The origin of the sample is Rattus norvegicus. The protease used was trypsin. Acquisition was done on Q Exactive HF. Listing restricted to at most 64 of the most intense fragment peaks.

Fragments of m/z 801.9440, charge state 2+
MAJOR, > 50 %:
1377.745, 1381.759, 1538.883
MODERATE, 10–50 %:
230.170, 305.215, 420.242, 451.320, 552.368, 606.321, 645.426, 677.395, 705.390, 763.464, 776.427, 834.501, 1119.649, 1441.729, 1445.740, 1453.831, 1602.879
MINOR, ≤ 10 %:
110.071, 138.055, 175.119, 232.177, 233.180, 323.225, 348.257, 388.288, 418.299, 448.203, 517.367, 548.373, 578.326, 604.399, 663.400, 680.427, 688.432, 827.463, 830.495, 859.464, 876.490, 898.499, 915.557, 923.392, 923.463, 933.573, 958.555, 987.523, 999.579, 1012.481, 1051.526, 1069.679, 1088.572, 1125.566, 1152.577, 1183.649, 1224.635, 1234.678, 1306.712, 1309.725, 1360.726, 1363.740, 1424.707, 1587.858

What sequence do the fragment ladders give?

The 2+ precursor at m/z 801.9440 corresponds to a neutral mass of 1601.873 Da.

y series, C-terminal residue first, counted from water plus a proton (19.018):
y1 451.320: +432.302 = K(+304.21)
y2 552.368: +101.048 = T
y3 680.427: +128.059 = Q
y4 827.463: +147.036 = M(+15.99)
y5 898.499: +71.036 = A
y7 1183.649: +285.150 = tentatively E + R, or V + W, order unknown
Remaining mass between the last y ion and MH+: 419.23 = D with the terminal +304.21

b series, read from the N-terminus, beginning at a proton (1.007):
b1 420.242: +419.235 = D with the terminal +304.21
b2 606.321: +186.079 = W
b3 705.390: +99.069 = V
b4 776.427: +71.037 = A
b5 923.463: +147.036 = M(+15.99)
b6 1051.526: +128.063 = Q
b7 1152.577: +101.051 = T
From the last b ion to the whole peptide (MH+ - H2O): 432.29 = K(+304.21)

Match: (tmtpro)-DWVAM(ox)QTK(tmtpro), calculated mass 1601.873 Da.

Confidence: almost certain
Fragment matches: 451.320 -> y1 | 552.368 -> y2 | 680.427 -> y3 | 827.463 -> y4 | 898.499 -> y5 | 1183.649 -> y7 | 420.242 -> b1 | 606.321 -> b2 | 705.390 -> b3 | 776.427 -> b4 | 923.463 -> b5 | 1051.526 -> b6 | 1152.577 -> b7 | 663.400 -> y3-NH3 | 763.464 -> y4-CH4SO | 834.501 -> y5-CH4SO | 933.573 -> y6-CH4SO | 1119.649 -> y7-CH4SO | 859.464 -> b5-CH4SO | 987.523 -> b6-CH4SO | 1088.572 -> b7-CH4SO | 578.326 -> a2 | 677.395 -> a3 | 1602.879 -> precursor | 305.215 -> tag ion